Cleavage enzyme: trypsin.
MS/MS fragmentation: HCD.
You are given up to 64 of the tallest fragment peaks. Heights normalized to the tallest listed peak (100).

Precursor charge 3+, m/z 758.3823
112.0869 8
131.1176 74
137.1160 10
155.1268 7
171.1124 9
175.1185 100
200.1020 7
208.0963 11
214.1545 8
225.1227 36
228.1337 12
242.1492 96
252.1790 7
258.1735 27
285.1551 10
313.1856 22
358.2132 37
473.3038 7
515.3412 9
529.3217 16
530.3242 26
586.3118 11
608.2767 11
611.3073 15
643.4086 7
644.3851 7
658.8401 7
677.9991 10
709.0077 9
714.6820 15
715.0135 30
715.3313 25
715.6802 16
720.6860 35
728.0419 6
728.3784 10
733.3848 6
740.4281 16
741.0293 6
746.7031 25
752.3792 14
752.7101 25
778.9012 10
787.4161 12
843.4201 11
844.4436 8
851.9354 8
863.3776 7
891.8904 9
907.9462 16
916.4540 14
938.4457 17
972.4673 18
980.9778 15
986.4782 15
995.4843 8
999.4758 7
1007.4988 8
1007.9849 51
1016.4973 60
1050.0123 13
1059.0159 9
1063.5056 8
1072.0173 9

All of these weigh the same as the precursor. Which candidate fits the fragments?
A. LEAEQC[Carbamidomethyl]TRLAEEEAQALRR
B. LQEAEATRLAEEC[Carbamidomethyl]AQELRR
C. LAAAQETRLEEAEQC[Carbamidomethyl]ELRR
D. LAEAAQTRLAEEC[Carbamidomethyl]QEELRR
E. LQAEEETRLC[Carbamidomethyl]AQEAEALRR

Candidate E. b and y ions with a match: 6 for A, 6 for B, 3 for C, 2 for D and 14 for E.

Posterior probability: 99%
Interpreted peaks: 175.1185 = y1, 515.3412 = y4, 258.1735 = y4(2+), 644.3851 = y5, 358.2132 = y6(2+), 658.8401 = y11(2+), 787.4161 = y13(2+), 851.9354 = y14(2+), 916.4540 = y15(2+), 980.9778 = y16(2+), 1016.4973 = y17(2+), 677.9991 = y17(3+), 720.6860 = y18(3+), 242.1492 = b2, 313.1856 = b3, 1050.0123 = b18(2+), 728.3784 = y12-NH3(2+), 778.9012 = y13-NH3(2+), 843.4201 = y14-NH3(2+), 907.9462 = y15-NH3(2+), 972.4673 = y16-NH3(2+), 1007.4988 = y17-H2O(2+), 1007.9849 = y17-NH3(2+), 1072.0173 = y18-NH3(2+), 225.1227 = b2-NH3, 214.1545 = a2, 752.3792 = precursor-H2O(3+), 752.7101 = precursor-NH3(3+), 200.1020 = int QA, 112.0869 = immonium R-NH3